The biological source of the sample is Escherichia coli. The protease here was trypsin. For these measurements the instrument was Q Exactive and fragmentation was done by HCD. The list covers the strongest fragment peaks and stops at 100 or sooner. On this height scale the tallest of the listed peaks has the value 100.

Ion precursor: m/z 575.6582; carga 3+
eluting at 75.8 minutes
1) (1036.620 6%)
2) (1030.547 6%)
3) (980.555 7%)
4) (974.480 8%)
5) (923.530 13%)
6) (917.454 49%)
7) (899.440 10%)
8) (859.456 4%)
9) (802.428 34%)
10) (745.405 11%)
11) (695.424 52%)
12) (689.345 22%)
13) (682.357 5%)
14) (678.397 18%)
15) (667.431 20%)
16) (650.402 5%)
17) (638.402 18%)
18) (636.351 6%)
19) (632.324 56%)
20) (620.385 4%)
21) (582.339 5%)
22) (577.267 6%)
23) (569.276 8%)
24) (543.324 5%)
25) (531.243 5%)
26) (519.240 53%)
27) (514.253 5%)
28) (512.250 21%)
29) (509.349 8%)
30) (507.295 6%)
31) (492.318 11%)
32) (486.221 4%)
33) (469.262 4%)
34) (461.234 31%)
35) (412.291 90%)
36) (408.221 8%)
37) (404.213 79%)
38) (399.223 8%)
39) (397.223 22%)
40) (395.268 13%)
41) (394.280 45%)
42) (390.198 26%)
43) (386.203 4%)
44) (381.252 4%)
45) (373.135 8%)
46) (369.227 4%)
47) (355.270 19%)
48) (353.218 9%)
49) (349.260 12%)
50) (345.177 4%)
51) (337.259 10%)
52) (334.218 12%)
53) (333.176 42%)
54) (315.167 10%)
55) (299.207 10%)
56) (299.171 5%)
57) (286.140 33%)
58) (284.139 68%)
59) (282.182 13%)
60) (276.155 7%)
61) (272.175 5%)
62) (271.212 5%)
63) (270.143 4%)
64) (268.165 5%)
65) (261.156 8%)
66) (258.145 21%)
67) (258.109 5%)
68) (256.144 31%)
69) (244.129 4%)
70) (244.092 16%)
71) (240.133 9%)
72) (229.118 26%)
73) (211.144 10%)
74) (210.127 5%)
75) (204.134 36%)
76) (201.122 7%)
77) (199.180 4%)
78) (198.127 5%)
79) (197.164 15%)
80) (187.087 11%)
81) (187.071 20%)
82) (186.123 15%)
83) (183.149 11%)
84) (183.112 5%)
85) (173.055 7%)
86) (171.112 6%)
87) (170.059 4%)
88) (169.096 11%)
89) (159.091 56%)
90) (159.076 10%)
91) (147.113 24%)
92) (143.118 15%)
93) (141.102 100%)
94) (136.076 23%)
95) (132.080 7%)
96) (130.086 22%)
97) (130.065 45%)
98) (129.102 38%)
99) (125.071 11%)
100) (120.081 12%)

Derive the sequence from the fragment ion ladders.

Precursor m/z 575.6582, charge 3+, neutral mass 1723.953 Da.

With water plus a proton (19.018) as the starting point, the y ladder from the C-terminus reads:
y1 147.113: +128.095 = K
y2 276.155: +129.042 = E
y3 333.176: +57.021 = G
y4 404.213: +71.037 = A
y5 519.240: +115.027 = D
y6 632.324: +113.084 = L/I
y7 745.405: +113.081 = L/I
y8 802.428: +57.023 = G
y9 917.454: +115.026 = D
y10 1030.547: +113.093 = L/I
Remaining mass between the last y ion and MH+: 694.41 = an unassigned stretch

b ladder as read from the N-terminus, with a proton (1.007) as the base:
b1 186.123: +185.116 = K with the terminal +57.02
b2 299.207: +113.084 = L/I
b3 412.291: +113.084 = L/I
b4 509.349: +97.058 = P
b5 695.424: +186.075 = W
b7 923.530: +228.106 = a gap (could be D + L/I, or E + V, or M + P, in either order)
b8 980.555: +57.025 = G

Record: peptide [Carbamidomethyl]-KLLPWIDGLLDAGEK, matched; mass 1723.951 Da, calculated. Telling L from I takes more than these masses.

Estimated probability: 85%
Fragment ions:
ion	m/z
y1-H2O+	129.10
y1-NH3+	130.09
b2-H2O++	141.10
GL-CO internal	143.12
y1+	147.11
DA-CO internal	159.08
imm(W)	159.09
GL internal	171.11
DG internal	173.06
LP-CO internal	183.15
b1+	186.12
DA internal	187.07
ID-CO internal	201.12
LP internal	211.14
ID internal	229.12
DAG internal	244.09
PW-CO internal	256.14
AGE internal	258.11
y2-H2O+	258.15
a2+	271.21
y2+	276.16
b2-NH3+	282.18
PW internal	284.14
IDG internal	286.14
b2+	299.21
y3-H2O+	315.17
y3+	333.18
DAGE internal	373.14
y4-H2O+	386.20
b3-H2O+	394.28
b3-NH3+	395.27
LPW internal	397.22
IDGL internal	399.22
y4+	404.21
b3+	412.29
b4-NH3+	492.32
b4+	509.35
PWID internal	512.25
y5+	519.24
y6+	632.32
a5+	667.43
b5-NH3+	678.40
PWIDGL internal	682.36
b5+	695.42
y7+	745.41
y8+	802.43
y9-H2O+	899.44
y9+	917.45
b7+	923.53
b8+	980.56
y10+	1030.55